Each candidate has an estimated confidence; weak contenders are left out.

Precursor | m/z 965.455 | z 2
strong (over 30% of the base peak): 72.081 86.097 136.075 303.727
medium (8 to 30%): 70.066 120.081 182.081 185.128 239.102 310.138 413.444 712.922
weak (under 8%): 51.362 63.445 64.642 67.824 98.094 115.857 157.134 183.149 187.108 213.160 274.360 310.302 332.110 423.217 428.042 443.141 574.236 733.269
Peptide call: EDSELVDSAADYLVIAGY (confidence 90%)
Chemical formula: C85H128N18O33
Share of listed intensity explained: 66%
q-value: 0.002
Source protein: Phosphate-specific transport system accessory protein PhoU (FTRO_0013590, A0A3F3H1B1)
Species: Fructobacillus tropaeoli
Cleavage: one end was not made by the enzyme
Explained peaks: 86.097 -> immonium L/I, 72.081 -> immonium V, 136.075 -> immonium Y, 182.081 -> y1, 239.102 -> y2, 185.128 -> int. IA, 310.138 -> y3, 423.217 -> y4, 213.160 -> int. LV, 443.141 -> b4-18, 332.110 -> b3, 157.134 -> int. IA-28, 574.236 -> b5

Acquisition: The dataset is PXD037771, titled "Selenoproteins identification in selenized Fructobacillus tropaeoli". The specimen is from Fructobacillus tropaeoli. The protein sample was treated with trypsin for digestion. For these measurements the instrument was Q Exactive HF and fragmentation was done by HCD.